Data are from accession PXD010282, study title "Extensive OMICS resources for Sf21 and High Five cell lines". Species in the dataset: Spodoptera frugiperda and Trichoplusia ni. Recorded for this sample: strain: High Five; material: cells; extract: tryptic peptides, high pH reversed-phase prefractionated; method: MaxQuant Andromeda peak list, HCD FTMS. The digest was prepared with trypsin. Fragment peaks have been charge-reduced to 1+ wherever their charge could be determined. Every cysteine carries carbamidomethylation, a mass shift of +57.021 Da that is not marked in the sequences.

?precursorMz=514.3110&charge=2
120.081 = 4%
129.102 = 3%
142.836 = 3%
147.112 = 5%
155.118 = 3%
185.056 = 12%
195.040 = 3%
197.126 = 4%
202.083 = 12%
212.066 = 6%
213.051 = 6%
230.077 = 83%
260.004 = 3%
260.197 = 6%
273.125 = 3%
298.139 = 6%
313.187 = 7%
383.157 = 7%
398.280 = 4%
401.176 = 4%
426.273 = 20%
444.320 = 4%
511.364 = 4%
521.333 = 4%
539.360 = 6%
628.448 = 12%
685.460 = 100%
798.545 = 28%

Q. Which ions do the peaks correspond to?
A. {"y7": 685.460, "b2": 230.077, "y8": 798.545, "a2": 202.083, "internal-GLAA": 313.187, "b4-NH3": 383.157, "b2-H2O": 212.066, "y2": 260.197, "b2-NH3": 213.051, "y1": 147.112, "y4": 444.320, "y1-H2O": 129.102}

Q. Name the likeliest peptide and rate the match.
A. DNIGLAALIK (confidence 0.99)

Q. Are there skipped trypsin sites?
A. Zero missed sites.

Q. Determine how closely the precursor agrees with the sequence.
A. The expected m/z is 514.3109, making the error +0.1 ppm.